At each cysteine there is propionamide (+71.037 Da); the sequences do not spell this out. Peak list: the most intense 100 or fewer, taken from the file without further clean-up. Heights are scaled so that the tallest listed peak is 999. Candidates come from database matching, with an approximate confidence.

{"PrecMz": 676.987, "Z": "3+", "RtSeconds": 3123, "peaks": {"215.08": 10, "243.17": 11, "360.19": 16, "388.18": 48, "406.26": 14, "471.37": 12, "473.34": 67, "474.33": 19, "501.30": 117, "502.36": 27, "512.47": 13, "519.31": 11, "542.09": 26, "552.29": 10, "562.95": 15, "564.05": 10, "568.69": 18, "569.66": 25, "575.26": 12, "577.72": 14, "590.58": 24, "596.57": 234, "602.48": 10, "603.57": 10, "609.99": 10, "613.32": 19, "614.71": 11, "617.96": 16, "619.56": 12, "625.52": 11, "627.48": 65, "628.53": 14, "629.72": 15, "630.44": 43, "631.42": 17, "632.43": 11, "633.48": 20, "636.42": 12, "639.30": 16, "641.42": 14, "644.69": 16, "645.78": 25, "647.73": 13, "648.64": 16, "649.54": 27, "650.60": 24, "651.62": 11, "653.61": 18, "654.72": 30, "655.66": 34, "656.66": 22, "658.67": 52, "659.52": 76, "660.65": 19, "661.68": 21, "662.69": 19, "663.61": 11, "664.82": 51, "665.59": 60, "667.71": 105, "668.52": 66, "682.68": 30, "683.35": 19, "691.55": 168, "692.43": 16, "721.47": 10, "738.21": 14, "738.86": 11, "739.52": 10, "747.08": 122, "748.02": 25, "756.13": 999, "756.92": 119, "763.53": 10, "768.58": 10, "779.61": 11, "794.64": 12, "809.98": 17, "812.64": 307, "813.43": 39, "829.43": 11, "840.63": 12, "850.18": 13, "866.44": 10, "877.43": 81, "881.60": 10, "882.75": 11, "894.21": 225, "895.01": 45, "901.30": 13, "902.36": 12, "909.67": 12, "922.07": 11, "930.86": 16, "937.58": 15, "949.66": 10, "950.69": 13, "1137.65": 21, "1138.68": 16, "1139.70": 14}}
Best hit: ELYIEQDDFM(ox)EEPVKK - 99%
Mods: oxidation on M10 | Bond coverage: 6 of 15 | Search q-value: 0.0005 | Protein: Glutamine--tRNA ligase (glnS, Q188C8) | Taxon: Clostridioides difficile | Measured neutral mass: 2027.939 Da
Fragment ions:
b3-H2O 388.18
b4-H2O 501.30
b4-H2O 13C 502.36
y13³⁺ 542.09
y9²⁺ 569.66
y14³⁺ 596.57
y10²⁺ 627.48
b5-H2O 630.44
b5-H2O 13C 631.42
y11²⁺ 691.55
y12-H2O²⁺ 747.08
y12²⁺ 756.13
y13²⁺ 812.64
y14²⁺ 894.21

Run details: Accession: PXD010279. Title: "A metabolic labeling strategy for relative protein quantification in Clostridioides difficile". The sample was obtained from Clostridioides difficile 630. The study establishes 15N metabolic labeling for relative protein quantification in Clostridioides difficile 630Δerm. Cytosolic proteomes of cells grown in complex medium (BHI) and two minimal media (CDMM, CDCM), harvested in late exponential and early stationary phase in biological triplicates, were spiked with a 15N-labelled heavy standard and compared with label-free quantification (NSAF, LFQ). Sample details: strain: 630Δerm; material: cells; extract: cytosolic protein fraction; medium: brain heart infusion (BHI) complex medium; time: late exponential phase; internal standard: 15N-labelled cells grown on 15N-CDCM. Proteolysis was carried out with trypsin. Peptides were fragmented with CID and the spectra were recorded on LTQ Orbitrap Velos. Low-resolution MS/MS; allow 0.5 m/z on fragment masses.